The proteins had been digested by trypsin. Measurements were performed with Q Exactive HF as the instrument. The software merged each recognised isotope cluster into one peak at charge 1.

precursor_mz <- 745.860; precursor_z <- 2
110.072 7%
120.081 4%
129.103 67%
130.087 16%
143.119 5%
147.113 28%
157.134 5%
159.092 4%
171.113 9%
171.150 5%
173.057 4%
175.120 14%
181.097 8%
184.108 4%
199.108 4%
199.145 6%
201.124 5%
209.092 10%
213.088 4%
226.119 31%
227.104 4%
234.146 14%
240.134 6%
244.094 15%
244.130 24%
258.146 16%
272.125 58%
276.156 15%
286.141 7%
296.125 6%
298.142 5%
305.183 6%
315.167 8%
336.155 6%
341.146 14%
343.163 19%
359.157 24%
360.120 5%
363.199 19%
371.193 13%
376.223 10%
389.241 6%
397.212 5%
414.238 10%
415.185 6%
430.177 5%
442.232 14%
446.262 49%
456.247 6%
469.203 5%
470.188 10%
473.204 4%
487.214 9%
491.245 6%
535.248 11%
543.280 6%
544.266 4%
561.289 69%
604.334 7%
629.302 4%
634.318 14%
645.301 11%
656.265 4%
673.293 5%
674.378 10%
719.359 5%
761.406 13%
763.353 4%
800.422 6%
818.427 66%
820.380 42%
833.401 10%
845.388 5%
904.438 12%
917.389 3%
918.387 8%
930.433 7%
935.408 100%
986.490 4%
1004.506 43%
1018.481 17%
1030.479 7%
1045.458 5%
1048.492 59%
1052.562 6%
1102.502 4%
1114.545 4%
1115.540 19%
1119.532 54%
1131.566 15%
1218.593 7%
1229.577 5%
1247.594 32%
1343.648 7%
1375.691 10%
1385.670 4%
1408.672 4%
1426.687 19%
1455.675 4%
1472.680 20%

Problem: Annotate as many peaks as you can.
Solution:
- 147.113: y1
- 276.156: y2
- 389.241: y3
- 446.262: y4
- 561.289: y5
- 674.378: y6
- 761.406: y7
- 818.427: y8
- 1004.506: y9
- 1247.594: y11
- 1375.691: y12
- 244.130: b2
- 359.157: b3
- 487.214: b4
- 673.293: b5
- 930.433: b8
- 1045.458: b9
- 129.103: y1-18
- 130.087: y1-17
- 258.146: y2-18
- 543.280: y5-18
- 544.266: y5-17
- 800.422: y8-18
- 986.490: y9-18
- 1114.545: y10-18
- 1115.540: y10-17
- 1229.577: y11-18
- 226.119: b2-18
- 227.104: b2-17
- 341.146: b3-18
- 469.203: b4-18
- 470.188: b4-17
- 656.265: b5-17
- 645.301: a5
- 286.141: IN(deam)G internal
- 415.185: N(deam)GLE internal
- 159.092: imm. W

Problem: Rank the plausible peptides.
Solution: DKDQWGSIN(deam)GLEK
Assignment confidence: near certain

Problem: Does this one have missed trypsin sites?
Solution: Uncut after K2; total 1.